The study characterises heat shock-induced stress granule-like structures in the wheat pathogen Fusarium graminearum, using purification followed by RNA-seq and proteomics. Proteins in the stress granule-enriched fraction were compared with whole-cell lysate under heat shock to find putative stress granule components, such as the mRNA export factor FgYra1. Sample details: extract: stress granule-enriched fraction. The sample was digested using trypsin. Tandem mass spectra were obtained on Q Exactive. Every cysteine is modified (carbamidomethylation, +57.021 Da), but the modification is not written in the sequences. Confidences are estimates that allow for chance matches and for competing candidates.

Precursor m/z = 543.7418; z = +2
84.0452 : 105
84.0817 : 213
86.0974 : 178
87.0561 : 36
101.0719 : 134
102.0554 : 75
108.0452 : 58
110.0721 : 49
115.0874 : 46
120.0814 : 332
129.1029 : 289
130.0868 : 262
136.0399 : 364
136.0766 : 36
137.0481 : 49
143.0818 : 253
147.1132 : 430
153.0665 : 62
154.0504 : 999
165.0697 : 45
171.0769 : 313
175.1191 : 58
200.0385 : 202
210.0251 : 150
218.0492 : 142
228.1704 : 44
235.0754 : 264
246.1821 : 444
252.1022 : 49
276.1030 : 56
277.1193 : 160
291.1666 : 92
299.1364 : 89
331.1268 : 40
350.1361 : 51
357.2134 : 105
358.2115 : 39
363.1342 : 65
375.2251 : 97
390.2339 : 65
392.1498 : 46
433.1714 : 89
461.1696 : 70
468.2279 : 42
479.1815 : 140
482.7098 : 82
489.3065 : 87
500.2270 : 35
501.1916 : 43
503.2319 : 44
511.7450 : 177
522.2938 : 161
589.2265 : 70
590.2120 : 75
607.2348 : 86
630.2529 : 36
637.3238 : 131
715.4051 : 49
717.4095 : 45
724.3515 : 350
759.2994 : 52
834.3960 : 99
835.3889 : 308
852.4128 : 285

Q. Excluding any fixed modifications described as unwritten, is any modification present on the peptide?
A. Yes; oxidation on M2.

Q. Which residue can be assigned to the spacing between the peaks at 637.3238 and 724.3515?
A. The difference is 87.0277, which corresponds to serine (S), residue mass 87.0320.

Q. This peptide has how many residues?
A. Residues: 9.

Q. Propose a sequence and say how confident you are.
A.
1. SM(ox)QSDFEVK: 0.99

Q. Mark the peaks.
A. 84.0452 [immonium E-H2O] | 84.0817 [immonium K-NH3] | 101.0719 [immonium Q] | 102.0554 [immonium E] | 120.0814 [immonium F] | 129.1029 [y(1)-H2O] | 130.0868 [y(1)-NH3] | 147.1132 [y(1)] | 171.0769 [b(2)-CH4SO] | 228.1704 [y(2)-H2O] | 235.0754 [b(2)] | 246.1821 [y(2)] | 299.1364 [b(3)-CH4SO] | 331.1268 [int. QSD] | 350.1361 [int. SDF] | 357.2134 [y(3)-H2O] | 363.1342 [b(3)] | 375.2251 [y(3)] | 468.2279 [y(8)-CH4SO++] | 479.1815 [int. SDFE] | 500.2270 [y(8)++] | 501.1916 [b(5)-CH4SO] | 511.7450 [precursor-CH4SO++] | 522.2938 [y(4)] | 637.3238 [y(5)] | 724.3515 [y(6)] | 834.3960 [y(7)-H2O] | 835.3889 [y(7)-NH3] | 852.4128 [y(7)]

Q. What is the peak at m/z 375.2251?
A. m/z 375.2251 represents y(3), namely the last 3 residues (EVK), charge 1+.

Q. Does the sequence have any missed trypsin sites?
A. Zero missed sites.

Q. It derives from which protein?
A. MSP domain-containing protein (FUG_LOCUS34911, A0A4E9EAA2, Gibberella zeae), residues 188 to 196 (shared; other genes: 1).

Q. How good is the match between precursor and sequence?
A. Theory gives m/z 543.7422; the error is then -0.8 ppm.